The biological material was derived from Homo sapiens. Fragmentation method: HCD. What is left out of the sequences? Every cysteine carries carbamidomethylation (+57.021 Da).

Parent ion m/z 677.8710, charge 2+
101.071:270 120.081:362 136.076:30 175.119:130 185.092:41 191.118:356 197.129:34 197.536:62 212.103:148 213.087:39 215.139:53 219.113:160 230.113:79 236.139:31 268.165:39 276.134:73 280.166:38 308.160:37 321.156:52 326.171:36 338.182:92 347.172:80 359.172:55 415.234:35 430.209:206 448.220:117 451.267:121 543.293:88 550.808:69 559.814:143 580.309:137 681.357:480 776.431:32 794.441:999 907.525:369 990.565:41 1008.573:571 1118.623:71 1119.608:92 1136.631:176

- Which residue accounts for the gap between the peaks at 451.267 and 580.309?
  The interval measures 129.042 and matches glutamate (E), residue mass 129.043.

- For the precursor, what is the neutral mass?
  1353.727 Da, i.e. (m/z − 1.00728) × 2.

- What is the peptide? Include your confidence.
  AFQTILTEIYR
Confidence: confident

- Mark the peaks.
  175.119 y1 | 338.182 y2 | 451.267 y3 | 580.309 y4 | 681.357 y5 | 794.441 y6 | 907.525 y7 | 1008.573 y8 | 1136.631 y9 | 219.113 b2 | 347.172 b3 | 448.220 b4 | 321.156 y2-NH3 | 776.431 y6-H2O | 990.565 y8-H2O | 1118.623 y9-H2O | 1119.608 y9-NH3 | 559.814 y9-H2O²⁺ | 430.209 b4-H2O | 543.293 b5-H2O | 191.118 a2 | 197.129 internal TI-H2O | 212.103 internal QT-H2O | 215.139 internal TI | 230.113 internal QT | 276.134 internal FQ | 101.071 Imm-Q | 120.081 Imm-F | 136.076 Imm-Y